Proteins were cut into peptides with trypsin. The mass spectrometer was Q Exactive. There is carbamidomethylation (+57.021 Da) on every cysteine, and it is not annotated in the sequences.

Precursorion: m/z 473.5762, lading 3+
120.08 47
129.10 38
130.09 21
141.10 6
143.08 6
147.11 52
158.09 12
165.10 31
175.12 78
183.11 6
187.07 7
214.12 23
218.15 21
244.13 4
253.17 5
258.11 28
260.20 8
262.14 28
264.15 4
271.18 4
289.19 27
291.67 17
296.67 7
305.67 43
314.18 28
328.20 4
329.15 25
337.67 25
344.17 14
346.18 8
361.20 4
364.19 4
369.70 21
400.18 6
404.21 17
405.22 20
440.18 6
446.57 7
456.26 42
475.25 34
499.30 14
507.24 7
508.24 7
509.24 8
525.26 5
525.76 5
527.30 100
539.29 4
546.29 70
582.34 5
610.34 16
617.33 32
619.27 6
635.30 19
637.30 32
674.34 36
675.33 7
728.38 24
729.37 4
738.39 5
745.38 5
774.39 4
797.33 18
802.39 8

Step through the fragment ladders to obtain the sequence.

In neutral form, the 3+ precursor at m/z 473.5762 has a mass of 1417.707 Da.

Series: y; read from: C-terminus; start: water plus a proton (19.018):
y1 147.11: +128.09 = K
y2 218.15: +71.04 = A
y3 289.19: +71.04 = A
y4 404.21: +115.02 = D
y5 475.25: +71.04 = A
y6 546.29: +71.04 = A
y7 617.33: +71.04 = A
y8 745.38: +128.05 = Q
MH+ minus the last y ion: 673.33 = a gap (residues unknown)

b series (read from the N-terminus; start 1.007, a proton):
b? 456.26: +455.25 = a gap (residues unknown)
b? 527.30: +71.04 = A
b? 674.34: +147.04 = M(+15.99)
b? 802.39: +128.05 = Q

That gives [gap 455.25]AM(+15.99)QAAADAAK; these steps do not settle the rest.

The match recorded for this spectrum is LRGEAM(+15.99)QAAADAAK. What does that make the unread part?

Gap 455.25 -> LRGE (455.249)
The peptide's calculated mass is 1417.698 Da.

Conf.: 99%
What each peak is:
b5	527.30
y6	546.29
y1	147.11
b4	456.26
y1-H2O	129.10
b6	674.34
y5	475.25
y7	617.33
GEA internal	258.11
y3	289.19
AAAD internal	329.15
b6++	337.67
AAA internal	214.12
y1-NH3	130.09
y2	218.15
y4	404.21
b6-CH4SO	610.34
a5	499.30
b7	802.39
GE internal	187.07
AA internal	143.08
y8	745.38
b2-NH3	253.17
y8-H2O++	364.19
y3-H2O	271.18
a7	774.39
b5++	264.15